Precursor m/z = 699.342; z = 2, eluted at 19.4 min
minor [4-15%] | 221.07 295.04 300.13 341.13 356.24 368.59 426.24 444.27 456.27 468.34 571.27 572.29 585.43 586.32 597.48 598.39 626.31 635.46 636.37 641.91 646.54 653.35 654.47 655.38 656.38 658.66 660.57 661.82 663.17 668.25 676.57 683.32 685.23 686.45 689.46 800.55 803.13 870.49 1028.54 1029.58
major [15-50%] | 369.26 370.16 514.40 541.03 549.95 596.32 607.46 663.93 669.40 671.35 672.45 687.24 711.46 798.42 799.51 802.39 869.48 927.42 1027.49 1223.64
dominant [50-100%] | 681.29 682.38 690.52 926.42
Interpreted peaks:
369.26  y2 +H[Carbamidomethyl]R
468.34  y3 +V
596.32  y4 +Q
711.46  y5 +D
798.42  y6 +S
869.48  y7 +A
926.42  y8 +G
1027.49  y9 +T
514.40  y9^2
549.95  y10^2 +A
607.46  y11^2 +D
663.93  y12^2 +L
300.13  b3 +ALD
687.24  b8
802.39  b9 +D
1029.58  b11 +QV
1223.64  b12 +H[Carbamidomethyl]
426.24  y7-H2O^2
669.40  b8-H2O
444.27  a5
690.52  prec-H2O^2
597.48  y4 M+1
799.51  y6 M+1
870.49  y7 M+1
927.42  y8 M+1
1028.54  y9 M+1
Possible identities:
1) ALDATGASDQVH[Carbamidomethyl]R (good, 90%)
Mods: carbamidomethylation on H12
Elemental formula: C56H92N20O22
Monoisotopic mass: 1396.6695 Da
Explained intensity: 55%
Bond coverage: 12 of 12
Source protein: Probable cytosol aminopeptidase (pepA, P9WHT3)
Position in protein: 66-78
Observed mass: 1396.669 Da

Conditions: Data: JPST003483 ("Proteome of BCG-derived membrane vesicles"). Sample origin: Mycobacterium tuberculosis variant bovis BCG. Sample conditions: strain: BCG; material: membrane vesicles; extract: SDS-PAGE in-gel tryptic digest. Digestion was done with trypsin. Instrument of acquisition: LTQ Orbitrap Velos Pro. Fragment masses are of low resolution, good to about 0.5 m/z.